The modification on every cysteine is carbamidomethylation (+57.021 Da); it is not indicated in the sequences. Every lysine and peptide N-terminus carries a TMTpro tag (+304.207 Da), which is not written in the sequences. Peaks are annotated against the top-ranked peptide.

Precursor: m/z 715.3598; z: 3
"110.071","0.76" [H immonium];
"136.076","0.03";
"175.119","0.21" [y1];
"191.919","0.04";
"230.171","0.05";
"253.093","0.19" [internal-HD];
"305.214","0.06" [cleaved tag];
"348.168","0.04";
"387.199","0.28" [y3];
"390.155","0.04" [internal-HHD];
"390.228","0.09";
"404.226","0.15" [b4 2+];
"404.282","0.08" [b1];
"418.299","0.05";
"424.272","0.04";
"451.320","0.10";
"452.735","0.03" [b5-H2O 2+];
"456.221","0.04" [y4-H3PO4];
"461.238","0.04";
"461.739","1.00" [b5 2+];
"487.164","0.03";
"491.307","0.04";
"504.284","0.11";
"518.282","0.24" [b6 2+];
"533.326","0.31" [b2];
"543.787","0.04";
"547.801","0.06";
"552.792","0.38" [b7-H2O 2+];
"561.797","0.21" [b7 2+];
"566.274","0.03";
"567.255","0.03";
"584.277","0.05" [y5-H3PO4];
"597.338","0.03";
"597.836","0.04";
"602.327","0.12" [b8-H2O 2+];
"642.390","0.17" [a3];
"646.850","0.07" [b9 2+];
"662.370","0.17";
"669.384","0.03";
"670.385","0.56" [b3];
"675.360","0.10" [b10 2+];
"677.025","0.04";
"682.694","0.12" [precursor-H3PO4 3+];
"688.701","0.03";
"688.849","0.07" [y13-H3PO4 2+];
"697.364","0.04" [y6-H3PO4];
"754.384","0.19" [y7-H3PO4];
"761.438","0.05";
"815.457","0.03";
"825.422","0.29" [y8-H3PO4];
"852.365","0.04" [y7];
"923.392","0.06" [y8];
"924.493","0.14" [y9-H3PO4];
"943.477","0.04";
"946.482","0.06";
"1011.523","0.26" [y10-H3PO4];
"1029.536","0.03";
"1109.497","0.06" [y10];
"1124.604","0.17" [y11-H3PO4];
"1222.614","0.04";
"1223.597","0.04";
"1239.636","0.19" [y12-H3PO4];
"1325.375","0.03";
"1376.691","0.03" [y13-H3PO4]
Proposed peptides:
* VEHHDLSVAGLQS[Phospho]PDR (0.99)
Modifications: phosphorylation on S13
Molecular formula: C82[13C]7H144N25[15N]2O32P
Mass error: +8.9 ppm
Intensity explained: 82%
Cleavages seen: 12 of 15
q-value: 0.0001
Source protein: Rho guanine nucleotide exchange factor 12 (Arhgef12, Q8R4H2)
Residues: 1164-1179
Organism: Mus musculus
Residues the ladder does not order: L11-S13, P14-D15

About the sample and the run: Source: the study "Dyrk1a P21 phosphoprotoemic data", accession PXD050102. Taxon: Mus musculus. The sample: material: whole brain; time: postnatal day 21; extract: phosphopeptide immunoaffinity enrichment. Digestion of the proteins employed trypsin. The measurements used Orbitrap Fusion as the mass spectrometer and HCD for fragmentation.